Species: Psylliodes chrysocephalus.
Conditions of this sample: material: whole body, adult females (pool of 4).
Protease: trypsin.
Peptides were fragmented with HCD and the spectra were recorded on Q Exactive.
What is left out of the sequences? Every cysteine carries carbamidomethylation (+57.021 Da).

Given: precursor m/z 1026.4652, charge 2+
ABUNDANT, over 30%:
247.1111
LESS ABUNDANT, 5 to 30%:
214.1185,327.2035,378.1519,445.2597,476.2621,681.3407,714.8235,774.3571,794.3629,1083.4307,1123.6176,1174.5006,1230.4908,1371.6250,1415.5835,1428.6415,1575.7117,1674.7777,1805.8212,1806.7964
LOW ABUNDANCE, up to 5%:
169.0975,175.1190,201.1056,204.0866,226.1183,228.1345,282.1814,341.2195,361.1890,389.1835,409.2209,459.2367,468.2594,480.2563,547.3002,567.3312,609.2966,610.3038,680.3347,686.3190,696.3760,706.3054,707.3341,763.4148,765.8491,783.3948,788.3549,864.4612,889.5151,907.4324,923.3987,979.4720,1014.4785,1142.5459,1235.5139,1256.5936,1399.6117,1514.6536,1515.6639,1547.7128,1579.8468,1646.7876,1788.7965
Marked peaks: y2 247.1111, y3 378.1519, b2 214.1185, b3 327.2035, b7 763.4148, b8 864.4612, b10 1142.5459, b11 1256.5936, b12 1371.6250, b12++ 686.3190, b13 1428.6415, b13++ 714.8235, b14 1575.7117, b14++ 788.3549, b15 1674.7777, b16 1805.8212, b13-NH3++ 706.3054, b16-NH3 1788.7965, a14 1547.7128, a15 1646.7876, int. NL 228.1345, int. NLI 341.2195
What it could be:
#1 VNLIGEHTDYNDGFVMPM	high
Molecular formula: C90H134N22O29S2; Explained intensity: 55%; Backbone bonds with an ion: 11 of 17; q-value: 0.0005; Protein: Galactokinase (PSYICH_LOCUS10399, A0A9P0GC15); Protein positions: 37-54; Specificity: one end was not made by the enzyme; Residues whose order the peaks leave open: V1-N2, I4-H7, D9-Y10, P17-M18